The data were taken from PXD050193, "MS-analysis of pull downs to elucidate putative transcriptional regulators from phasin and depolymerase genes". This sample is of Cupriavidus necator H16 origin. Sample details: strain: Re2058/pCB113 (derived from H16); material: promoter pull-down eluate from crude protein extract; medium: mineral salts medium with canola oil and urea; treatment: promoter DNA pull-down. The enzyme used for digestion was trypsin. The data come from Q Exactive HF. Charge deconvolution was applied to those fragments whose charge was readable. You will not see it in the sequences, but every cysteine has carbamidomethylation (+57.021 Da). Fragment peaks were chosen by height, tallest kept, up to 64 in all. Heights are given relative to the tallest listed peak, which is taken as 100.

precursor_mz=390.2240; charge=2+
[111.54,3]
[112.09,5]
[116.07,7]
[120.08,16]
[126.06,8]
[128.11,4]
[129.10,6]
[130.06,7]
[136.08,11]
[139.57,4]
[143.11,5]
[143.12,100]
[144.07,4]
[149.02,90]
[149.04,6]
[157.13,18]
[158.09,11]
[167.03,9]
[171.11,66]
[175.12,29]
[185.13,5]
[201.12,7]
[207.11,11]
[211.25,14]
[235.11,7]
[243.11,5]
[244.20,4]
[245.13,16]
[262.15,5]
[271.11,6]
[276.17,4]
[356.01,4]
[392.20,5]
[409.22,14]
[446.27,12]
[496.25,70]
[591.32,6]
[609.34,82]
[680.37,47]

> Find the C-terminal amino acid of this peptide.
Arginine [R].

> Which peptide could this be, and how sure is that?
VALSFSR
Assignment confidence: very strong, 99%

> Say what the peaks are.
m/z 175.12: y1
m/z 262.15: y2
m/z 409.22: y3
m/z 496.25: y4
m/z 609.34: y5
m/z 680.37: y6
m/z 171.11: b2
m/z 158.09: y1-NH3
m/z 245.13: y2-NH3
m/z 591.32: y5-H2O
m/z 143.12: a2
m/z 157.13: internal AL-CO
m/z 185.13: internal AL
m/z 201.12: internal LS
m/z 207.11: internal SF-CO
m/z 235.11: internal SF
m/z 112.09: immonium R-NH3
m/z 120.08: immonium F

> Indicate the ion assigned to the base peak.
m/z 143.12, ion a2, the first 2 residues (VA), charge 1+, minus CO.

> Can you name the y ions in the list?
y1, y2, y3, y4, y5 and y6.

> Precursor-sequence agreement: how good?
m/z calculated: 390.2241. Resulting error: -0.4 ppm.